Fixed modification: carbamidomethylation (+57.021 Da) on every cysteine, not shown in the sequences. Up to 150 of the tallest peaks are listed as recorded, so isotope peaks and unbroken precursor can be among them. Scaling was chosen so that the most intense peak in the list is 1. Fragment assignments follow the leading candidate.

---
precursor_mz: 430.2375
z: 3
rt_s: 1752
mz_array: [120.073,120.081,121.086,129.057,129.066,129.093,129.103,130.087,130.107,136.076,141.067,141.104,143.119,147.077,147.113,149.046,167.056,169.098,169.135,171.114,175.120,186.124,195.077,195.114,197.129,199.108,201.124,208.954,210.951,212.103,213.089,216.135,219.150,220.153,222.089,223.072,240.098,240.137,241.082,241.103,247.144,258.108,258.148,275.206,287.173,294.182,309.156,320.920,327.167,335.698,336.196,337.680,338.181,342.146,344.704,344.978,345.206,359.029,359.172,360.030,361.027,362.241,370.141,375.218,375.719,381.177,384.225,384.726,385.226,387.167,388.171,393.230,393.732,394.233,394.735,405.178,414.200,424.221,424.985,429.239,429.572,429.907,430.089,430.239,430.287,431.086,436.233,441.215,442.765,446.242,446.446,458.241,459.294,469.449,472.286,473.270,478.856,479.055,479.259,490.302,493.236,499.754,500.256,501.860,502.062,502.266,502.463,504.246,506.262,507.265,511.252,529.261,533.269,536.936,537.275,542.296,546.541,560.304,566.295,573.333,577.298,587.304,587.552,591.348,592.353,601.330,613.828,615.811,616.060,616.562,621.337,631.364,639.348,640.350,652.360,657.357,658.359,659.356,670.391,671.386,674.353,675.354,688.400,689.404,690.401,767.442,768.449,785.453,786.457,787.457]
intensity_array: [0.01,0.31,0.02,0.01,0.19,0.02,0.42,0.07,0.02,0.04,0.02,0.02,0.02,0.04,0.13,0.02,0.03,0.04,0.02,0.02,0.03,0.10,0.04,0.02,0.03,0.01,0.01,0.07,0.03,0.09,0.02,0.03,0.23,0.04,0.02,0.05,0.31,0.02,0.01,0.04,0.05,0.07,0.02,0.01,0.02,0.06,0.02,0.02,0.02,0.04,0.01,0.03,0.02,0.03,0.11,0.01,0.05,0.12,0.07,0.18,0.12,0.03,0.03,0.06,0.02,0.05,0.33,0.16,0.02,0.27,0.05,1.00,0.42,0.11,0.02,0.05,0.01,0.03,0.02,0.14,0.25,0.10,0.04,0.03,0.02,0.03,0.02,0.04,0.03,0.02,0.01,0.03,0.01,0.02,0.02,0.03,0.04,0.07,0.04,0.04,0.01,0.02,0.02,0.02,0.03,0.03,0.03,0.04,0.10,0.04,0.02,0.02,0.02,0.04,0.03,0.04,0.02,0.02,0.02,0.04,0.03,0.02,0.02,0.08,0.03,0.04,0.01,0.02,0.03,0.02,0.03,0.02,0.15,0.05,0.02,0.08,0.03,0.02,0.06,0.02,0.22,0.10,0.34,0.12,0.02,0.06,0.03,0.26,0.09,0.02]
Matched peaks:
- y1, 147.113
- y2, 275.206
- y3, 362.241
- y4, 490.302
- y5, 591.348
- y6, 688.400
- y6(2+), 344.704
- y7, 785.453
- y7(2+), 393.230
- y8(2+), 442.765
- b2, 258.108
- b3, 405.178
- b4, 504.246
- y1-18, 129.103
- y1-17, 130.087
- y4-18, 472.286
- y4-17, 473.270
- y5-18, 573.333
- y5-18(2+), 287.173
- y6-18, 670.391
- y6-18(2+), 335.698
- y7-18, 767.442
- y7-18(2+), 384.225
- b2-18, 240.098
- b2-17, 241.082
- b3-18, 387.167
- precursor(3+), 430.239
- internal VP-28, 169.135
- internal PT-28, 171.114
- internal PP, 195.114
- internal VP, 197.129
- internal PT, 199.108
- internal SK, 216.135
- internal FV-28, 219.150
- internal FV, 247.144
- internal VPP, 294.182
- internal PTQ-18, 309.156
- internal PTQ, 327.167
- internal PTQS, 414.200
- internal PPTQ, 424.221
- internal PPTQS, 511.252
- internal PTQSK, 542.296
- internal PPTQSK, 639.348
- imm F, 120.081
- imm F iso1, 121.086
- y1-18 iso1, 130.107
- internal FV-28 iso1, 220.153
- b2-18 iso1, 241.103
- y6(2+) iso1, 345.206
- y7-18(2+) iso1, 384.726
- y7-18(2+) iso2, 385.226
- b3-18 iso1, 388.171
- y7(2+) iso1, 393.732
- y7(2+) iso2, 394.233
- y7(2+) iso3, 394.735
- y5 iso1, 592.353
- internal PPTQSK iso1, 640.350
- y6 iso1, 689.404
- y6 iso2, 690.401
- y7-18 iso1, 768.449
- y7 iso1, 786.457
- y7 iso2, 787.457
Sequences that fit:
  Q[Deamidated]QFVPPTQSKK | 80%
  QQ[Deamidated]FVPPTQSKK | 20%
Taxon: Homo sapiens

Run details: The sample comes from Homo sapiens. Fragmentation technique: HCD.